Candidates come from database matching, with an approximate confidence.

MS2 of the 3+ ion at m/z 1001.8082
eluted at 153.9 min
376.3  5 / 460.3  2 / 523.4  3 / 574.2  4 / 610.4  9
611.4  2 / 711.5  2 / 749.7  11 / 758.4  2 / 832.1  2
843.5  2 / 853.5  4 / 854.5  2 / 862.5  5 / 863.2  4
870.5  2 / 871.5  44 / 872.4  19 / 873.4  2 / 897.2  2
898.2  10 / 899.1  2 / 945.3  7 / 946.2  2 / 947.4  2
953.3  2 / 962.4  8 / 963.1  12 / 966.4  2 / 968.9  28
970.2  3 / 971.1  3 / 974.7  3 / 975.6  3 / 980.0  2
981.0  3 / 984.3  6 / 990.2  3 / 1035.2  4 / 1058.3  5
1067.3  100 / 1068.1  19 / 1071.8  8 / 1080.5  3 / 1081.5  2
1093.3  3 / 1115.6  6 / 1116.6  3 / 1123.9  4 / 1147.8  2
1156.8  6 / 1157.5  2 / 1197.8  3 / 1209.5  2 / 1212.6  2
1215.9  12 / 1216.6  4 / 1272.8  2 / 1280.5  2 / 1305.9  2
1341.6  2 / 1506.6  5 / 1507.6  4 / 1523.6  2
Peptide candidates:
1) [TMT6plex]-DDNPSLPPFERPEAEAM[Oxidation]C[Trioxidation]TSFK[TMT6plex] [0.90]
Mods: a TMT 6/10/11-plex tag on the N-terminus, oxidation on M17, trioxidation on C18 and a TMT 6/10/11-plex tag on K22; Elemental formula: C123[13C]8H201N29[15N]2O45S2; Theoretical neutral mass: 3002.4043 Da; Share of listed intensity explained: 59%; Protein match: Albumin (Alb, P07724); Protein positions: 131-152; Taxon: Mus musculus; Residues the ladder does not order: D1-D2, P4-S5, P12-A14, A16-M17
Peaks accounted for: {"y1": 376.3, "b2": 460.3, "y2": 523.4, "b3": 574.2, "y3": 610.4, "y3 isotope": 611.4, "y4": 711.5, "b11++ or y17+++": 749.7, "b5": 758.4, "y12++": 832.1, "b6": 871.5, "b6 isotope": 872.4, "b14++": 898.2, "y14++": 970.2, "y16++": 1067.3, "b17++": 1071.8, "y7": 1080.5, "y7 isotope": 1081.5, "y17++": 1123.9, "y8": 1209.5, "b9": 1212.6, "y19++": 1215.9, "y11": 1506.6, "y11 isotope": 1507.6}

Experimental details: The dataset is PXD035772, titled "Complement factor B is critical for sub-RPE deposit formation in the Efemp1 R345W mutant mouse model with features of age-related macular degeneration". The sample was taken from Mus musculus. Proteins were proteolysed with trypsin. Spectra were recorded on Orbitrap Fusion Lumos using CID fragmentation. MS2 resolution: low (0.5 m/z tolerance).